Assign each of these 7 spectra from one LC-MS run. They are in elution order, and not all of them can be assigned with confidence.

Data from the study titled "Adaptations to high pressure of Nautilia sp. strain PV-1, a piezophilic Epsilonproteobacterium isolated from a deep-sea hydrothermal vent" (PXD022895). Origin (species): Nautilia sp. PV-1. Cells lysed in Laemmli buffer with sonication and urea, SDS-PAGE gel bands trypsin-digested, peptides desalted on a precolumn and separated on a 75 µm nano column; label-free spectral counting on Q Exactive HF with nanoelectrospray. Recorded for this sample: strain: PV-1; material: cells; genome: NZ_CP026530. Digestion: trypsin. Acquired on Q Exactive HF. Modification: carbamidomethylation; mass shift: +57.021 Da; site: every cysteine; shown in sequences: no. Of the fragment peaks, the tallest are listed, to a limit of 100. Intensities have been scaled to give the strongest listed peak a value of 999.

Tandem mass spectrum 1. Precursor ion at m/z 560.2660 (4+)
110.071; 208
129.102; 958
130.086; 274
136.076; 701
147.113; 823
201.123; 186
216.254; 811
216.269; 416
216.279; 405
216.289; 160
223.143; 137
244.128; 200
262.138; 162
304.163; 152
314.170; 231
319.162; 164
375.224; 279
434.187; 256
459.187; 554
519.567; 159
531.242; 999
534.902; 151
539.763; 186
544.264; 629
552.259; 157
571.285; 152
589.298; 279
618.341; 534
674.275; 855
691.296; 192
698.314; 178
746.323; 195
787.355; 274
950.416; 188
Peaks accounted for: y1+ +K 147.113, y2+ +D 262.138, y3+ +L 375.224, y6+ +SGV 618.341, b6+ 674.275, b7+ +L 787.355, b8+ +Y 950.416, b12++ 746.323, y1-H2O+ 129.102, y1-NH3+ 130.086, y2-H2O+ 244.128, precursor-CH4SO++++ 544.264, H immonium 110.071, Y immonium 136.076
Putative peptide: TREGN(deam)DLYHEM(ox)KESGVLDK, 0.80

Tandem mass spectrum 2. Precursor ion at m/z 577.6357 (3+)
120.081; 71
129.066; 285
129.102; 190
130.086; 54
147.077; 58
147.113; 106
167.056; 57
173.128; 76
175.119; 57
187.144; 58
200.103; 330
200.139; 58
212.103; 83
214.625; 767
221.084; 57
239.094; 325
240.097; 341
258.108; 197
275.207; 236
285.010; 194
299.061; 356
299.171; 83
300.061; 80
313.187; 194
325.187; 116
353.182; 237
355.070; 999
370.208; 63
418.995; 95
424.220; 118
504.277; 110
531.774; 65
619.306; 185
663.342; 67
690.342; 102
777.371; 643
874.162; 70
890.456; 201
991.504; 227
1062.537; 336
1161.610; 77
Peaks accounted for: y1+ +K 147.113, y2+ +K 275.207, y4+ +ND 504.277, y5+ +N(deam) 619.306, y6+ +A 690.342, y7+ +S 777.371, y8+ +I 890.456, y9+ +T 991.504, y10+ +A 1062.537, y10++ 531.774, y11+ +V 1161.610, b2+ +EQ 258.108, y1-H2O+ 129.102, y1-NH3+ 130.086, b2-H2O+ 240.097, b3-H2O+ 353.182, b4-H2O+ 424.220, AQ internal 200.103, AQV internal 299.171, QIA internal 313.187, AQVA internal 370.208
Putative peptide: EQIAQVATISAN(deam)NDKK, 0.95

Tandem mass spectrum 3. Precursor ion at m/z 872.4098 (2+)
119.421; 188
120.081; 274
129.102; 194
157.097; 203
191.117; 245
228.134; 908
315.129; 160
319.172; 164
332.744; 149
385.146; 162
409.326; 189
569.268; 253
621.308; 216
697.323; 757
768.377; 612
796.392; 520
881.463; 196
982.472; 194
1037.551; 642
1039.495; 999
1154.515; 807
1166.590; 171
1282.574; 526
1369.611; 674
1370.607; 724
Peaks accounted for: y3+ +GSR 319.172, y5+ +SY 569.268, y6+ +Q 697.323, y7+ +V 796.392, y8+ +W 982.472, y9+ +G 1039.495, y10+ +N(deam) 1154.515, y11+ +Q 1282.574, y12+ +S 1369.611, b2+ +GV 157.097, b3+ +A 228.134, a2+ 129.102, F immonium 120.081, y12+ iso1 1370.607
Putative peptide: GVAFSQN(deam)GWVQSYGSR, 0.99

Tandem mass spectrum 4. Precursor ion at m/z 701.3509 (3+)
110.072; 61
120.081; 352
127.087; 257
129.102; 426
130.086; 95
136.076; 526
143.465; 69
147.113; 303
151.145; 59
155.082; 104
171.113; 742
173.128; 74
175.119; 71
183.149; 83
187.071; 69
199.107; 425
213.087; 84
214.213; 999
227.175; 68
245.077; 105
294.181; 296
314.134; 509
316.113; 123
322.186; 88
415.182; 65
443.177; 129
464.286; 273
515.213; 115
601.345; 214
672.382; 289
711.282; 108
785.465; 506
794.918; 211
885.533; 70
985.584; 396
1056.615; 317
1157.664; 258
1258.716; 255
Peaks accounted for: y1+ +K 147.113, y2+ +F 294.181, y4+ +AV 464.286, y5+ +H 601.345, y6+ +A 672.382, y7+ +L 785.465, y9+ +TV 985.584, y10+ +A 1056.615, y11+ +T 1157.664, y12+ +T 1258.716, y16++ 794.918, b2+ +(+26)-TA 199.107, b3+ +D 314.134, b4+ +E 443.177, y1-H2O+ 129.102, y1-NH3+ 130.086, a2+ 171.113, a4+ 415.182, AD internal 187.071, DE internal 245.077, ADE internal 316.113, LAH internal 322.186, H immonium 110.072, F immonium 120.081
Putative peptide: (+26)-TADEAGDGTTTATVLAHAVFK, 0.90

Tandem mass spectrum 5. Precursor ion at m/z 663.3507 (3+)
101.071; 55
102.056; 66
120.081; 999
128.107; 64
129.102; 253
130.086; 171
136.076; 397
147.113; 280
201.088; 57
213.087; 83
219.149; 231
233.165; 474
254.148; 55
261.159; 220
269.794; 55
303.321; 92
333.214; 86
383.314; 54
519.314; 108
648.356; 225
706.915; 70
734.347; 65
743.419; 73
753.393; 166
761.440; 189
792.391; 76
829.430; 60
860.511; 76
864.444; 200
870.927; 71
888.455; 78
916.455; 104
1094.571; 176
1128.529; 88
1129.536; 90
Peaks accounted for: y1+ +K 147.113, y3+ +SV 333.214, y5+ +SV 519.314, y6+ +E 648.356, y7+ +I 761.440, y8+ +V 860.511, y10+ +PD(na) 1094.571, y16++ 864.444, b2+ +FL 261.159, b10+ 1128.529, y1-H2O+ 129.102, y1-NH3+ 130.086, a2+ 233.165, Q immonium 101.071, E immonium 102.056, F immonium 120.081, Y immonium 136.076, b10+ iso1 1129.536
Putative peptide: FLAQGTLYPDVIESVSVK and a sodium ion in place of a proton (+21.982 Da), position not fixed by the fragments, 0.40

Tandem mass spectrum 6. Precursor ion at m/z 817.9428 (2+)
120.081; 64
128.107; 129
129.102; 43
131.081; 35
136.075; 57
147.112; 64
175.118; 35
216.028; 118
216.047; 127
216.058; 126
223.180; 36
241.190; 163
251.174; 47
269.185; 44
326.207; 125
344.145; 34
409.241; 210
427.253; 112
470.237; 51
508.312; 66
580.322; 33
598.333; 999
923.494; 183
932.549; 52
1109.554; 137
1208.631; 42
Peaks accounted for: y1+ +K 147.112, y5+ 598.333, y8+ +PID 923.494, y10+ +GE 1109.554, y11+ +V 1208.631, b2+ +(ac)-IL 269.185, b3+ +G 326.207, b4+ +T 427.253, y1-H2O+ 129.102, b2-H2O+ 251.174, b4-H2O+ 409.241, b5-H2O+ 508.312, a1+ 128.107, a2+ 241.190
Putative peptide: (ac)-ILGTVGEPIDPPAWK, 0.85

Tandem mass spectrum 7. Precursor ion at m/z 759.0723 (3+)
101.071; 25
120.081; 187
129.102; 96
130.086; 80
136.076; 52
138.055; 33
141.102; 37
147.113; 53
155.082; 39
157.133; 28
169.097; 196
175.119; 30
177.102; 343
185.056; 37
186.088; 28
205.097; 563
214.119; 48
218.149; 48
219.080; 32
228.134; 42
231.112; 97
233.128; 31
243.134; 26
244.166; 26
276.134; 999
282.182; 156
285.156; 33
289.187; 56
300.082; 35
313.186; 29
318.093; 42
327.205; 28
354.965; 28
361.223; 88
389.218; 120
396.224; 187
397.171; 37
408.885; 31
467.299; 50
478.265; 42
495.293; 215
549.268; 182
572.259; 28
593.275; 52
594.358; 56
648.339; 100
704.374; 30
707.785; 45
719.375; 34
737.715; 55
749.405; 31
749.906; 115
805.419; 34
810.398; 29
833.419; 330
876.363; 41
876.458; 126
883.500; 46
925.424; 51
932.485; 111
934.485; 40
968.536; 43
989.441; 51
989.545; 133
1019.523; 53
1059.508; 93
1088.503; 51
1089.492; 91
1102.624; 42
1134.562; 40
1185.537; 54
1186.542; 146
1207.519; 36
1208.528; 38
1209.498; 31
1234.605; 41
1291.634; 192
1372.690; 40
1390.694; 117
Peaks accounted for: y1+ +K 147.113, y2+ +A 218.149, y3+ +A 289.187, y5+ +ME 549.268, y6+ +V 648.339, y7+ +A 719.375, y8+ +N 833.419, y9+ +V 932.485, y10+ +S 1019.523, y12+ +TN 1234.605, y13+ +G 1291.634, y14+ +V 1390.694, b2+ +GF 205.097, b3+ +A 276.134, b4+ +L 389.218, b9+ 883.500, y1-H2O+ 129.102, y1-NH3+ 130.086, y14-H2O+ 1372.690, y19-NH3++ 934.485, a2+ 177.102, a4+ 361.223, PA-CO internal 141.102, PA internal 169.097, NA internal 186.088, NV internal 214.119, IN internal 228.134, ALP internal 282.182, VNA internal 285.156, NVV internal 313.186, INV internal 327.205, PAIN internal 396.224, PAINV internal 495.293, PAINVV internal 594.358, F immonium 120.081
Putative peptide: GFALPAINVVGTNSVNAVMEAAK with an M+2 precursor, 0.99